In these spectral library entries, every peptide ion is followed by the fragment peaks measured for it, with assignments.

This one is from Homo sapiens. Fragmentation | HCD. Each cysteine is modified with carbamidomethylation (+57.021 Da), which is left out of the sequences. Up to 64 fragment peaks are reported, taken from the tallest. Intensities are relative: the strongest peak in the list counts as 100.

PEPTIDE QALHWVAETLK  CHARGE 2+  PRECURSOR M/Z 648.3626
110.072 77 immonium H
129.103 47 y1-H2O+
130.087 51 y1-NH3+
147.114 61 y1+
154.098 27
155.082 15
172.109 14 a2+
182.094 46 b2-H2O+
200.104 21 b2+
223.156 16 internal LH-CO
250.157 15
251.152 24 internal LH
260.197 30 y2+
284.126 17 internal AET-H2O
295.178 29 b3-H2O+
296.159 20 b3-NH3+
302.136 22 internal AET
313.188 29 b3+
324.146 31 internal HW
361.246 41 y3+
404.242 20
405.228 53
415.217 7 internal AETL
423.216 7 internal HWV
432.234 25 b4-H2O+
433.222 59 b4-NH3+
437.231 19 internal LHW
486.235 13 internal WVAE
490.289 16 y4+
492.275 24 y8++
501.246 15
509.754 8 b9-H2O++
510.250 30 b9-NH3++
516.251 14
540.263 22
543.307 15 y5-H2O+
561.329 56 y5+
591.314 27
602.291 7
608.297 17
617.297 14
618.315 21 b5-H2O+
619.302 52 b5-NH3+
623.300 19
638.307 8
639.355 27 parent-H2O++
639.852 27 parent-NH3++
660.398 67 y6+
717.390 20 b6-H2O+
718.377 65 b6-NH3+
719.371 8
788.425 8 b7-H2O+
789.411 30 b7-NH3+
819.426 15
837.428 8
846.478 100 y7+
917.465 18 b8-H2O+
918.452 31 b8-NH3+
983.541 35 y8+
1000.503 22
1001.490 29
1002.476 14
1019.511 14 b9-NH3+
1096.609 7 y9+
Posterior probability: 99%

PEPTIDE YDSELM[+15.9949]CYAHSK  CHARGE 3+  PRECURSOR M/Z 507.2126
110.071 10 immonium H
119.049 8
129.065 2
129.102 6 y1-H2O+
130.086 3 y1-NH3+
133.043 3 immonium C(cam)
136.075 100 immonium Y
143.118 2
147.044 5
147.113 4 y1+
169.060 4
171.076 2
175.071 3 internal DS-CO
175.118 10
180.101 5
185.055 3 internal DS-H2O
186.087 5
187.144 27
189.086 6 internal SE-CO
197.128 2
199.071 3 internal SE-H2O
203.066 4 internal DS
207.112 4
209.104 4 internal AH
215.138 5
216.134 2 y2-H2O+
217.081 10 internal SE
225.098 2 internal HS
233.091 13
234.144 11 y2+
251.102 10 a2+
279.097 8 b2+
314.097 8 internal DSE-H2O
330.165 4 internal SEL
332.108 5 internal DSE
353.191 3 y3-H2O+
371.202 7 y3+
372.162 2
424.689 2 y7-CH4SO++
442.240 7 y4+
442.723 3
443.235 2
445.190 2 internal DSEL
456.687 5 y7++
481.231 2 y8-CH4SO++
495.167 2 b4+
513.229 3 y8++
532.197 2 internal CYAH
555.769 3
556.259 2
604.298 7
616.336 2
621.265 2 y10++
659.813 2
685.282 2
747.314 2
765.332 13 y6+
782.305 2
798.299 2
800.317 12
848.368 6 y7-CH4SO+
912.366 6 y7+
961.450 3 y8-CH4SO+
1025.454 2 y8+
Posterior probability: 99%

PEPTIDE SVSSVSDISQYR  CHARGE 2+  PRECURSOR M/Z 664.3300
114.093 3
129.104 3
136.077 2 immonium Y
147.078 2 internal SS-CO
157.062 3 internal SS-H2O
159.114 71 a2+
169.099 1 b2-H2O+
175.073 4 internal SS
175.121 10 y1+
187.110 41 b2+
201.125 2 internal IS
213.162 1
228.137 2
229.119 2 internal DI
238.121 2
241.157 2
246.148 2 a3+
256.132 19 b3-H2O+
274.142 11 b3+
298.143 2 internal SDI-H2O
302.138 2 internal VSD
305.994 2
307.144 2
316.154 2 internal SDI
321.160 2 y2-NH3+
325.154 16
337.192 1
338.186 8 y2+
343.164 19 b4-H2O+
361.175 6 b4+
406.212 2
414.236 4
424.222 7
432.250 3 a5+
440.182 2
442.233 9 b5-H2O+
458.194 3
460.244 2 b5+
466.243 5 y3+
476.207 2
484.247 2 y8++
529.269 1 b6-H2O+
536.251 2 y4-NH3+
553.278 34 y4+
571.280 2 y10++
650.948 7
651.145 15
651.344 18
651.545 10
651.748 8
666.363 30 y5+
752.630 2
753.131 2
770.154 3
781.390 23 y6+
786.401 1
850.417 3 y7-H2O+
851.404 2 y7-NH3+
868.423 100 y7+
967.493 19 y8+
1054.527 19 y9+
1105.533 3
1123.550 4 y10-H2O+
1141.560 55 y10+
Posterior probability: 90%

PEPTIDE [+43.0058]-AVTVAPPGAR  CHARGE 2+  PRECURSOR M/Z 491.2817
183.113 4 internal VT-H2O
185.165 14
186.124 7 a2+
201.123 11 internal VT
204.135 13
213.087 3
213.160 10
214.119 20 b2+
215.084 1
216.097 2
217.136 4
228.134 9
229.118 7
243.080 2
245.132 3
246.145 3
249.145 6 y5++
254.150 10 internal TVA-H2O
260.107 3
261.090 24
263.139 4
268.165 1 internal VAP
269.164 1
272.162 5 internal TVA
279.101 6
282.181 2
287.136 1
287.171 1 a3+
297.156 65 b3-H2O+
315.167 16 b3+
325.223 2
335.175 12
335.634 1
340.198 3
341.182 1
342.202 3
368.230 2
374.195 2
377.184 1
378.172 1
383.205 3 y4-NH3+
385.165 2
396.224 32 b4-H2O+
400.231 8 y4+
413.254 3
414.235 5 b4+
425.251 1 y9-H2O++
431.262 5
437.252 4
442.683 3
448.259 23
474.240 4
479.273 5
480.257 9 y5-NH3+
497.284 76 y5+
550.312 4
551.295 4 y6-NH3+
568.321 100 y6+
667.389 36 y7+
724.410 1
768.436 45 y8+
867.503 3 y9+
Posterior probability: 99%

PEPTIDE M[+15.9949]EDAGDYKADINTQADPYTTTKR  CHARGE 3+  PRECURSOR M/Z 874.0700
126.054 5
129.102 25
136.075 18 immonium Y
138.054 25
143.081 6
143.118 7
168.065 5
175.119 35 y1+
185.091 16
186.075 6
187.108 30
195.075 5
204.085 16
216.097 6 internal NT
233.127 7
249.089 9 a2+
258.090 17
259.074 7 b2-H2O+
277.084 24 b2+
347.124 5
356.192 5
373.218 5
392.112 27 b3+
433.740 41 y7++
463.148 7 b4+
505.310 5 y4+
529.194 7
606.351 18 y5+
630.236 5
635.193 6 b6+
734.286 5
757.663 6
763.629 5
767.303 9
769.423 9 y6+
782.348 7
795.330 9
813.332 5
829.351 5
831.346 8
843.361 8
845.369 5
849.851 5
855.357 16
856.358 26
857.337 7
858.369 5
864.382 46
864.869 43
866.471 100 y7+
915.851 7
971.898 16
981.490 35 y8+
996.483 6
1017.952 11
1021.936 7
1046.954 15
1052.534 25 y9+
1074.484 7
1112.427 8 b10+
1132.515 6
1172.557 6 y21++
1395.702 5 y12+
2226.232 5
Posterior probability: 99%